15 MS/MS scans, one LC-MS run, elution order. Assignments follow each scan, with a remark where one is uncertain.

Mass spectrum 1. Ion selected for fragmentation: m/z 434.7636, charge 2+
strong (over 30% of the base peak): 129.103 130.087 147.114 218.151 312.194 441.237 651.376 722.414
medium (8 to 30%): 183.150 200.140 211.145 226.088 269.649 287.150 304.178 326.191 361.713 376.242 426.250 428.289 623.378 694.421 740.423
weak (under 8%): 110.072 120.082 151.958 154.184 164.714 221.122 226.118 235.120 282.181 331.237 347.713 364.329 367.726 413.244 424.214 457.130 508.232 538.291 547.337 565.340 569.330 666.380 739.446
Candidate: FRHPLAK [98%]
Molecular formula: C41H65N13O8 | Theoretical neutral mass: 867.5079 Da | Bond coverage: 5 of 6 | Stretches of unproven order: F1-R2
Fragment annotation: 110.072 [imm. H], 120.082 [imm. F], 129.103 [y1-H2O], 130.087 [y1-NH3], 147.114 [y1], 183.150 [int(PL-CO)], 200.140 [y2-H2O], 211.145 [int(PL)], 218.151 [y2], 235.120 [int(HP)], 269.649 [b4++], 282.181 [int(PLA)], 287.150 [b2-NH3], 304.178 [b2], 326.191 [b5++], 331.237 [y3], 361.713 [b6++], 413.244 [a3], 424.214 [b3-NH3], 426.250 [prec-NH3++], 428.289 [y4], 441.237 [b3], 538.291 [b4], 623.378 [a5], 651.376 [b5], 694.421 [a6], 722.414 [b6]

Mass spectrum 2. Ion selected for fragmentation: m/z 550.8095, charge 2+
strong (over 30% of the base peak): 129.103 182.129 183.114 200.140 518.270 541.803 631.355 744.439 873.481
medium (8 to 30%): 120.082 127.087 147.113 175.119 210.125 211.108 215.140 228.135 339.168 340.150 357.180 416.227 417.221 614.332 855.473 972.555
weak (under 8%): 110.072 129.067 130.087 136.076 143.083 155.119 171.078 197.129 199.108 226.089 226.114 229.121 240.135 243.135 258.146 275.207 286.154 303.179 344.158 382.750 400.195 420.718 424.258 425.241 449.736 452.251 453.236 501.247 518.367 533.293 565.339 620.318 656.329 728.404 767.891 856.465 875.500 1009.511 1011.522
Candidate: QVELLTNQR [99%]
Molecular formula: C46H81N15O16 | Theoretical neutral mass: 1099.5986 Da | Bond coverage: 8 of 8 | Stretches of unproven order: none
Fragment annotation: 175.119 [y1], 197.129 [int(LT-H2O)], 200.140 [a2], 210.125 [b2-H2O], 211.108 [b2-NH3], 215.140 [int(LT)], 228.135 [b2], 229.121 [int(VE)], 243.135 [int(EL)], 286.154 [y2-NH3], 303.179 [y2], 339.168 [b3-H2O], 340.150 [b3-NH3], 344.158 [int(TNQ)], 357.180 [b3], 400.195 [y3-NH3], 417.221 [y3], 452.251 [b4-H2O], 453.236 [b4-NH3], 501.247 [y4-NH3], 518.270 [y4], 541.803 [prec-H2O++], 565.339 [b5-H2O], 614.332 [y5-NH3], 631.355 [y5], 744.439 [y6], 855.473 [y7-H2O], 873.481 [y7], 972.555 [y8]

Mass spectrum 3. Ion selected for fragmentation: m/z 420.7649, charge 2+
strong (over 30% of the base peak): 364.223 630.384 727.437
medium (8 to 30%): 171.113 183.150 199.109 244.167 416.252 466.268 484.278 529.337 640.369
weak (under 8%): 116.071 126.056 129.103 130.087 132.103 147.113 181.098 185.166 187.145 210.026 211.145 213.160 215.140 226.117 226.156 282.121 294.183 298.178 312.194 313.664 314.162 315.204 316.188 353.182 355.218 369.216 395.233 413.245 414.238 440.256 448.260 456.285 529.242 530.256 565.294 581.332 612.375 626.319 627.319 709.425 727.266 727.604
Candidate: IPTLTAPK [99%]
Molecular formula: C39H69N9O11 | Theoretical neutral mass: 839.5117 Da | Bond coverage: 7 of 7 | Stretches of unproven order: none
Fragment annotation: 129.103 [y1-H2O], 130.087 [y1-NH3], 147.113 [y1], 171.113 [int(PT-CO)], 181.098 [int(PT-H2O)], 183.150 [a2], 187.145 [int(TL-CO)], 199.109 [int(PT)], 211.145 [b2], 215.140 [int(TL)], 226.156 [y2-H2O], 244.167 [y2], 294.183 [b3-H2O], 298.178 [y3-NH3], 312.194 [b3], 315.204 [y3], 316.188 [int(TLT)], 355.218 [y7-H2O++], 364.223 [y7++], 416.252 [y4], 484.278 [int(PTLTA)], 529.337 [y5], 581.332 [int(PTLTAP)], 612.375 [y6-H2O], 630.384 [y6], 709.425 [y7-H2O], 727.437 [y7]

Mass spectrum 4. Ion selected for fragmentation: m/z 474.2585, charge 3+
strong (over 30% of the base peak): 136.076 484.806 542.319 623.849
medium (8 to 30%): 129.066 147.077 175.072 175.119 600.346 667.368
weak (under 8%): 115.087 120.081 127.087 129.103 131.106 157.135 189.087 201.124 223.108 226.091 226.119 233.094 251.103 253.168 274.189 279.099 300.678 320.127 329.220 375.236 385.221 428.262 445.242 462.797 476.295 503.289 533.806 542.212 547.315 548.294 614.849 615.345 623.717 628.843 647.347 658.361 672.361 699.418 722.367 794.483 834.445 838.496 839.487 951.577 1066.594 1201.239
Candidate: SSYDIRVPQTVR [99%]
Molecular formula: C61H101N19O20 | Theoretical neutral mass: 1419.7470 Da | Bond coverage: 11 of 11 | Stretches of unproven order: none
Fragment annotation: 136.076 [imm. Y], 147.077 [a2], 175.072 [b2], 175.119 [y1], 201.124 [int(TV)], 223.108 [int(SY-CO)], 226.119 [int(PQ)], 233.094 [int(SY-H2O)], 251.103 [int(SY)], 274.189 [y2], 279.099 [int(YD)], 300.678 [y5++], 320.127 [b3-H2O], 375.236 [y3], 385.221 [int(DIR)], 428.262 [y7++], 476.295 [y8-NH3++], 484.806 [y8++], 503.289 [y4], 533.806 [y9-NH3++], 542.319 [y9++], 600.346 [y5], 614.849 [y10-H2O++], 623.849 [y10++], 658.361 [y11-H2O++], 667.368 [y11++], 699.418 [y6], 838.496 [y7-NH3], 951.577 [y8-NH3], 1066.594 [y9-NH3]

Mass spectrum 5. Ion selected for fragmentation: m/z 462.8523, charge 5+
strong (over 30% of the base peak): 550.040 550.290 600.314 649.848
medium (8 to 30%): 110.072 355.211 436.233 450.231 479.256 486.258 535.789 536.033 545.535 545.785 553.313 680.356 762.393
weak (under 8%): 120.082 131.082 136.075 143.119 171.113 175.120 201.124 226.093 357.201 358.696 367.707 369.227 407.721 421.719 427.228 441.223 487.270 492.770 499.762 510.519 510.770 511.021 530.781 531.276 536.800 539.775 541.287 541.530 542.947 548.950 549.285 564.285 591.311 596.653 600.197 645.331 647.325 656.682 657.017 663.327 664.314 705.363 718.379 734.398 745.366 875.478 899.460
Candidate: LGTAYRNVHVEVFDRPSPPR [99%]
Molecular formula: C103H160N32O29 | Theoretical neutral mass: 2309.2029 Da | Bond coverage: 13 of 19 | Stretches of unproven order: L1-G2, T3-A4, Y5-R6, N7-V8, F13-D14, P16-S17
Fragment annotation: 110.072 [imm. H], 120.082 [imm. F], 136.075 [imm. Y], 143.119 [a2], 171.113 [b2], 175.120 [y1], 355.211 [y6++], 369.227 [y3], 479.256 [y12+++], 486.258 [y8++], 535.789 [y9++], 550.290 [y14+++], 553.313 [y5], 591.311 [y10-H2O++], 600.314 [y10++], 649.848 [y11++], 656.682 [y16+++], 657.017 [y16+++ M+1], 680.356 [b18+++], 718.379 [y12++], 875.478 [b8]

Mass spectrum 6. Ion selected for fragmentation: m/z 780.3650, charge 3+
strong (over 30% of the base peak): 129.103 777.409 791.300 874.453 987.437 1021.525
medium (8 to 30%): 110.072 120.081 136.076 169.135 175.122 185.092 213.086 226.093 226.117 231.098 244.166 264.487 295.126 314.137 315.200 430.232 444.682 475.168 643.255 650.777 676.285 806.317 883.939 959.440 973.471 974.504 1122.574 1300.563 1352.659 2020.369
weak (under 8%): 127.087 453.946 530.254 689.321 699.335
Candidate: RGDMESDPVTETFTTELDAPK [99%]
Molecular formula: C98H155N25O39S | Theoretical neutral mass: 2338.0635 Da | Bond coverage: 11 of 20 | Stretches of unproven order: R1-E5, T10-E11, T14-L17, P20-K21
Fragment annotation: 120.081 [imm. F], 129.103 [y1-H2O], 185.092 [int(DP-CO)], 213.086 [int(DP)], 231.098 [int(TE)], 244.166 [y2], 295.126 [b5++], 315.200 [y3], 430.232 [y4], 444.682 [b8++], 650.777 [b12-H2O++], 676.285 [b6], 791.300 [b7], 874.453 [y8], 987.437 [b9], 1021.525 [y9], 1122.574 [y10], 1300.563 [b12-H2O], 1352.659 [y12]

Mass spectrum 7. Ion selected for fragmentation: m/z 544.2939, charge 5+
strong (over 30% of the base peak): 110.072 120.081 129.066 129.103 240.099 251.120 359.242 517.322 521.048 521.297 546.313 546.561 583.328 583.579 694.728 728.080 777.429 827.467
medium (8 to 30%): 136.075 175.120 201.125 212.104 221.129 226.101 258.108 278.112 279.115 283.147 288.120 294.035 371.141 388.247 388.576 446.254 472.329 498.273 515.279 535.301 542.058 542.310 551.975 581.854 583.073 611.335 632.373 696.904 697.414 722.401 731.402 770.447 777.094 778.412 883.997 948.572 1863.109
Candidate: EQMFTGEKINFTENRAVLHIALR [99%]
Molecular formula: C120H193N35O35S | Theoretical neutral mass: 2716.4119 Da | Bond coverage: 12 of 22 | Stretches of unproven order: E1-Q2, T5-E7, T12-E13, N14-H19, A21-L22
Fragment annotation: 110.072 [imm. H], 120.081 [imm. F], 175.120 [y1], 240.099 [b2-H2O], 258.108 [b2], 288.120 [int(TGE)], 359.242 [y3], 371.141 [b3-H2O], 388.247 [y10+++], 472.329 [y4], 551.975 [y14+++], 581.854 [y10++], 632.373 [y16+++], 696.904 [y12++], 728.080 [y19+++], 770.447 [y13++], 777.094 [y20+++], 777.429 [y20+++ M+1], 827.467 [y14++], 883.997 [y15++]

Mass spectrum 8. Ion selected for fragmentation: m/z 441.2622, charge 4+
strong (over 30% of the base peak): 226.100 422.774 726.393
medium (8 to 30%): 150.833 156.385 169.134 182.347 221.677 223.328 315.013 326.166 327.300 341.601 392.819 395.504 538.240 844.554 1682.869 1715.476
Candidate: RHDELAPVMLLRLAK [60%]
Fragment annotation: 326.166 [b5++], 422.774 [y7++], 538.240 [b4], 844.554 [y7]

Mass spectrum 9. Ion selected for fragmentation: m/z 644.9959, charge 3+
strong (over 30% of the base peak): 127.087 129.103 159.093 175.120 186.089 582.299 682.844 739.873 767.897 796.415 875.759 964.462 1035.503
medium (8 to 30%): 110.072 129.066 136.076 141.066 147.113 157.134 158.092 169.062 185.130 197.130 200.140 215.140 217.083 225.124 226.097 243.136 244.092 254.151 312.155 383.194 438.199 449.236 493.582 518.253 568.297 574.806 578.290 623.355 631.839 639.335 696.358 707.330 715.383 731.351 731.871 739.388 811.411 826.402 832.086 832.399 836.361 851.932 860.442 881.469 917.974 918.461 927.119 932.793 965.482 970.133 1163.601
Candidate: [-17.0265]-QLSSGISEIRQTSETWK [99%]
Molecular formula: C83H133N23O30 | Theoretical neutral mass: 1931.9589 Da | Bond coverage: 8 of 16 | Stretches of unproven order: Q1-L2, I9-W16
Fragment annotation: 129.103 [y1-H2O], 147.113 [y1], 159.093 [imm. W], 197.130 [a2], 225.124 [b2], 312.155 [b3], 438.199 [b5-H2O], 574.806 [y9++], 639.335 [y10++], 682.844 [y11++], 739.388 [y12++], 767.897 [y13++], 811.411 [y14++]

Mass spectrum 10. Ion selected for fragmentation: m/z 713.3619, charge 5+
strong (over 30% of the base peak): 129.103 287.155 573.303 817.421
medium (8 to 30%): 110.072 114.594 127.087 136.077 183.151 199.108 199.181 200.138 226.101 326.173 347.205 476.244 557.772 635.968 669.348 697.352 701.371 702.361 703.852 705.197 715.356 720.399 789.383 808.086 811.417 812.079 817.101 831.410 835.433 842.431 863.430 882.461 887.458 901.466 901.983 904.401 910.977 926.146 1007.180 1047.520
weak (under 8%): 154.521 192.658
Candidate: LLEGHEYVFRIMAQNKYGIGEPLDSEPETAR [60%]
Fragment annotation: 110.072 [imm. H], 136.077 [imm. Y], 199.181 [a2], 287.155 [y5++], 326.173 [int(PLD)], 347.205 [y3], 476.244 [y4], 557.772 [y10++], 573.303 [y5], 789.383 [y7], 835.433 [b14-H2O++], 901.466 [b15++], 904.401 [y8]

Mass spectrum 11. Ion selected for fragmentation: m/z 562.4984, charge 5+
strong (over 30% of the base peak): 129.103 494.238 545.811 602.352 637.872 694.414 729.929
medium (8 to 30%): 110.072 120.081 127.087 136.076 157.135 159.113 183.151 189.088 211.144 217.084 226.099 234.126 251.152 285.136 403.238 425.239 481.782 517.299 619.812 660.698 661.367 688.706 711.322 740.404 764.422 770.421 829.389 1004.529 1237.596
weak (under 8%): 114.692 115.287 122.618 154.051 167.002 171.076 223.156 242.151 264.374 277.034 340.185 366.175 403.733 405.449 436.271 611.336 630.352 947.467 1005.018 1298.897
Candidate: SEFHLNTYDDKALALGALQNIRYR [90%]
Molecular formula: C125H194N36O38 | Theoretical neutral mass: 2807.4355 Da | Bond coverage: 10 of 23 | Stretches of unproven order: S1-E2, F3-T7, Y8-K11, Q19-R24
Fragment annotation: 110.072 [imm. H], 120.081 [imm. F], 136.076 [imm. Y], 189.088 [a2], 217.084 [b2], 223.156 [int(HL-CO)], 242.151 [int(LQ)], 251.152 [int(HL)], 285.136 [int(FH)], 425.239 [y6++], 481.782 [y7++], 517.299 [y8++], 545.811 [y9++], 602.352 [y10++], 637.872 [y11++], 660.698 [y17+++], 694.414 [y12++], 711.322 [b12++], 729.929 [y13++], 829.389 [b7]

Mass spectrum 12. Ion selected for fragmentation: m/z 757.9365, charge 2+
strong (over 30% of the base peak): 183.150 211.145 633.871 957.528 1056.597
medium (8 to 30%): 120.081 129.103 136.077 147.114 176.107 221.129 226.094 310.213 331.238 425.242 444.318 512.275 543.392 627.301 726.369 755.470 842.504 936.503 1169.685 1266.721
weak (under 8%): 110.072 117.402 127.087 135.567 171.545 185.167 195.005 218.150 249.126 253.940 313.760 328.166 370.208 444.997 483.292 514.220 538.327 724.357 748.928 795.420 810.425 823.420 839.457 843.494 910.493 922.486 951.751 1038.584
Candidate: FTPIVDSPDVLLAK [90%]
Molecular formula: C71H115N15O21 | Theoretical neutral mass: 1513.8392 Da | Bond coverage: 11 of 13 | Stretches of unproven order: F1-T2, P8-D9
Fragment annotation: 120.081 [imm. F], 129.103 [y1-H2O], 147.114 [y1], 183.150 [int(PI-CO)], 211.145 [int(PI)], 218.150 [y2], 221.129 [a2], 249.126 [b2], 310.213 [int(PIV)], 328.166 [b3-H2O], 331.238 [y3], 425.242 [int(PIVD)], 444.318 [y4], 512.275 [int(PIVDS)], 538.327 [int(PDVLL)], 543.392 [y5], 633.871 [y12++], 748.928 [prec-H2O++], 755.470 [y7], 842.504 [y8], 957.528 [y9], 1038.584 [y10-H2O], 1056.597 [y10], 1169.685 [y11], 1266.721 [y12]

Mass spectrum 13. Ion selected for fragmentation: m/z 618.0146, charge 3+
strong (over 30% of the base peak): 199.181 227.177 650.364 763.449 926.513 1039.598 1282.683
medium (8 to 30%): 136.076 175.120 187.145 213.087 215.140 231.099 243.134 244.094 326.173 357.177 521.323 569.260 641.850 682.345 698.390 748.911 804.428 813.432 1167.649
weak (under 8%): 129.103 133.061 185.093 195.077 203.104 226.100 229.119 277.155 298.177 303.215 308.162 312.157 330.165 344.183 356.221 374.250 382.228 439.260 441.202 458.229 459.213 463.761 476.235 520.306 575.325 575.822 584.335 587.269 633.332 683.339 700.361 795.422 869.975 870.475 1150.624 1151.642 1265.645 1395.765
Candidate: LLETIDQLYLEFAKR [99%]
Molecular formula: C86H138N20O25 | Theoretical neutral mass: 1851.0142 Da | Bond coverage: 14 of 14 | Stretches of unproven order: none
Fragment annotation: 136.076 [imm. Y], 175.120 [y1], 187.145 [int(TI-CO)], 199.181 [a2], 203.104 [int(ET-CO)], 213.087 [int(ET-H2O)], 215.140 [int(TI)], 227.177 [b2], 229.119 [int(ID)], 231.099 [int(ET)], 243.134 [int(LE)], 244.094 [int(DQ)], 277.155 [int(LY)], 303.215 [y2], 312.157 [int(TID-H2O)], 326.173 [int(LET-H2O)], 330.165 [int(TID)], 344.183 [int(LET)], 356.221 [b3], 357.177 [int(IDQ)], 374.250 [y3], 382.228 [y6++], 439.260 [b4-H2O], 458.229 [int(TIDQ)], 459.213 [int(ETID)], 463.761 [y7++], 520.306 [y8++], 521.323 [y4], 575.325 [y9-H2O++], 575.822 [y9-NH3++], 584.335 [y9++], 633.332 [y5-NH3], 641.850 [y10++], 650.364 [y5], 698.390 [y11++], 748.911 [y12++], 763.449 [y6], 795.422 [b7-H2O], 804.428 [y13-H2O++], 813.432 [b7], 869.975 [y14++], 870.475 [y14++ M+1], 926.513 [b8], 1039.598 [y8], 1150.624 [y9-NH3], 1167.649 [y9], 1265.645 [y10-NH3], 1282.683 [y10], 1395.765 [y11]

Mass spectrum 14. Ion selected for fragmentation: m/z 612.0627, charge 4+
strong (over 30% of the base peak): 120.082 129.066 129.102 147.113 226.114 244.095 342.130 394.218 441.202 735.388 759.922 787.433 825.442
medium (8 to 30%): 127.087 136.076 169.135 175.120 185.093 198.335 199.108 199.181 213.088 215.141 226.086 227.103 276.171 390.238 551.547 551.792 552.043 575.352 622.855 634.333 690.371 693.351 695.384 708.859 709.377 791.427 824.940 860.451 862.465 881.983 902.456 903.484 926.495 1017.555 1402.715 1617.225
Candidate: GADPEDVIMGAFKVLDPDGKGSVK [90%]
Molecular formula: C107H173N27O36S | Theoretical neutral mass: 2444.2257 Da | Bond coverage: 10 of 23 | Stretches of unproven order: G1-A2, P4-I8, M9-A11, F12-L15, G19-K20, G21-V23
Fragment annotation: 120.082 [imm. F], 129.066 [b2], 129.102 [y1-H2O], 147.113 [y1], 226.086 [b3-H2O], 244.095 [b3], 342.130 [int(DPE)], 390.238 [y4], 394.218 [y8++], 575.352 [y6], 690.371 [y7], 695.384 [y13++], 787.433 [y8], 824.940 [y16++], 825.442 [y16++ M+1], 902.456 [y9]

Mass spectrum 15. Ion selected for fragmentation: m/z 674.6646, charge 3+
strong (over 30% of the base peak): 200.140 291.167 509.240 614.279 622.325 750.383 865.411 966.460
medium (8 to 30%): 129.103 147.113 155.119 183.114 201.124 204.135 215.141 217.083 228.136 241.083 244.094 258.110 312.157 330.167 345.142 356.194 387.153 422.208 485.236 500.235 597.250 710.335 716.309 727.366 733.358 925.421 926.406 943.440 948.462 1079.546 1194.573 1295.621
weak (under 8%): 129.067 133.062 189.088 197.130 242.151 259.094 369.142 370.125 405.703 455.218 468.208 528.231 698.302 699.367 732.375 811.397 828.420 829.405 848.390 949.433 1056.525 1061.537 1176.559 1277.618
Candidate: NLQEEITDLTDQISMSGK [99%]
Molecular formula: C83H140N22O34S | Theoretical neutral mass: 2020.9623 Da | Bond coverage: 16 of 17 | Stretches of unproven order: N1-L2
Fragment annotation: 129.103 [y1-H2O], 147.113 [y1], 183.114 [int(IS-H2O)], 189.088 [int(TD-CO)], 197.130 [int(IT-H2O)], 200.140 [a2], 201.124 [int(IS)], 204.135 [y2], 215.141 [int(IT)], 217.083 [int(TD)], 228.136 [b2], 241.083 [int(EE-H2O)], 242.151 [int(LQ)], 244.094 [int(DQ)], 258.110 [int(QE)], 259.094 [int(EE)], 291.167 [y3], 312.157 [int(ITD-H2O)], 330.167 [int(ITD)], 345.142 [int(TDQ)], 356.194 [b3], 369.142 [int(QEE-H2O)], 387.153 [int(QEE)], 422.208 [y4], 468.208 [b4-NH3], 485.236 [b4], 500.235 [int(LQEE)], 509.240 [y5], 597.250 [b5-NH3], 614.279 [b5], 622.325 [y6], 699.367 [a6], 710.335 [b6-NH3], 727.366 [b6], 732.375 [y7-H2O], 733.358 [y7-NH3], 750.383 [y7], 828.420 [b7], 848.390 [y8-NH3], 865.411 [y8], 925.421 [b8-H2O], 926.406 [b8-NH3], 943.440 [b8], 949.433 [y9-NH3], 966.460 [y9], 1056.525 [b9], 1061.537 [y10-H2O], 1079.546 [y10], 1176.559 [y11-H2O], 1194.573 [y11], 1277.618 [y12-H2O], 1295.621 [y12]

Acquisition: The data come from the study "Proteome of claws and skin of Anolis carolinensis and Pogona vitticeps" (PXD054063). The study's record names Anolis carolinensis and Pogona vitticeps. Sample conditions: material: back skin. Protease used: trypsin. Data were collected with HCD fragmentation on Orbitrap Exploris 480.